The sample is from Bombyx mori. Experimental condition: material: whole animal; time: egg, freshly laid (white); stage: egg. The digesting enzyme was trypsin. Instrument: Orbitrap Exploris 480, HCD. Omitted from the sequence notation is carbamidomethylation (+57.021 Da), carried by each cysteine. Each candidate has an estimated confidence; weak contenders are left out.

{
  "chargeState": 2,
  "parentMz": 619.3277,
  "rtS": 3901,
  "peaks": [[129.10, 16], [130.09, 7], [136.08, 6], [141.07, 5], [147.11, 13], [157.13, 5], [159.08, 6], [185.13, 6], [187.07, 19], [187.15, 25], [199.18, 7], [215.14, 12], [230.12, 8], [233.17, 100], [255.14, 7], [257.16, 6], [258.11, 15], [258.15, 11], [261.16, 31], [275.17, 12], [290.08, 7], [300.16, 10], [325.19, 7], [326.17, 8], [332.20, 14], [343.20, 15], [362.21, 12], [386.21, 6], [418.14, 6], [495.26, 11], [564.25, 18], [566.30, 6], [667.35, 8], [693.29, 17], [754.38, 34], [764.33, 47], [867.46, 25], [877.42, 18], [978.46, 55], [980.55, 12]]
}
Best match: AN[Deamidated]ALLSTAYGQK 0.98
Modified residues: deamidation on N2
Elemental formula: C54H88N14O19
Calculated mass: 1236.6350 Da
Mass error: +4.7 ppm
Cleavages seen: 10 of 11
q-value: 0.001
Neutral mass: 1236.641 Da
What each peak is:
754.38  y7
867.46  y8
187.07  b2
129.10  y1-H2O
258.11  b3
332.20  y3
147.11  y1
275.17  y2
980.55  y9
495.26  y4
258.15  y2-NH3
300.16  int(N[Deamidated]AL)
667.35  y6
230.12  a3
130.09  y1-NH3
566.30  y5
159.08  a2
136.08  Imm-Y
257.16  y2-H2O